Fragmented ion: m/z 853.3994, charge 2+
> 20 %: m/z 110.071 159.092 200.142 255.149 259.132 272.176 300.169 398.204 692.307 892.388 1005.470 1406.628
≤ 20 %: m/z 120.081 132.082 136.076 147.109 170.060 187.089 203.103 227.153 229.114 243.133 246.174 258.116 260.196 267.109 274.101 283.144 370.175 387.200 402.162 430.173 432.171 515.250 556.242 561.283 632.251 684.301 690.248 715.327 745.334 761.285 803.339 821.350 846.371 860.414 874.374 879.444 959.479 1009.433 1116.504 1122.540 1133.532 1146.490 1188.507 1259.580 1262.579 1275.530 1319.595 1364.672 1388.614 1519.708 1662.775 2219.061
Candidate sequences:
#1 WLSGEQLAEMYHEL, probability 99%
Modified residues: none
Elemental formula: C77H112N18O24S
Monoisotopic mass: 1704.7818 Da
Precursor mass error: +1.5 ppm
Intensity explained: 59%
Order taken from the database: M10-Y11, H12-L14
Peaks accounted for: 110.071 [H immonium]; 136.076 [Y immonium]; 159.092 [W immonium]; 243.133 [y2-H2O]; 267.109 [int. HE]; 272.176 [a2]; 300.169 [b2]; 387.200 [b3]; 398.204 [y3]; 402.162 [int. SGEQ]; 430.173 [int. YHE]; 432.171 [int. MYH]; 684.301 [b6-NH3]; 692.307 [y5]; 803.339 [y6-H2O]; 821.350 [y6]; 874.374 [y7-H2O]; 892.388 [y7]; 1005.470 [y8]; 1116.504 [y9-NH3]; 1133.532 [y9]; 1262.579 [y10]; 1319.595 [y11]; 1388.614 [y12-H2O]; 1406.628 [y12]; 1519.708 [y13]

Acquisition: Cleavage enzyme: trypsin.